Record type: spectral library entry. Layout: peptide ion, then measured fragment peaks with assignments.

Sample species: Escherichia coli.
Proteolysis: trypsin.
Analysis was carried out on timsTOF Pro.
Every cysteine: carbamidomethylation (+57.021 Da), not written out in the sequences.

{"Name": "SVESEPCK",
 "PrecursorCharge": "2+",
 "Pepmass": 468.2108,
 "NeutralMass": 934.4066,
 "mz_values": [227.086,230.101,237.072,272.104,281.006,289.935,295.146,307.144,310.037,310.564,313.186,369.115,370.126,375.110,383.669,385.161,390.850,394.830,402.207,404.195,453.031,456.210,482.214,485.184,494.834,510.118,515.221,517.231,533.239,543.180,559.178,564.078,564.278,575.208,598.368,602.259,615.266,620.245,620.266,643.038,686.305,713.290,731.301,733.807,749.310,752.237,767.260,767.472,896.613],
 "intensity_values": [5,7,12,6,9,7,14,23,4,7,8,6,7,8,10,6,9,6,7,100,12,8,7,7,7,3,6,13,8,6,10,7,7,6,5,5,5,5,7,6,4,7,17,2,76,7,5,2,3],
 "assignment": ["","","","","","","","y2","","","","","","","","","","","","y3","","","","","","","y4-H2O","","y4","","","","","","","y5-H2O","","","y5","","","","y6-H2O","","y6","","","",""]}
ID confidence: very strong, 99%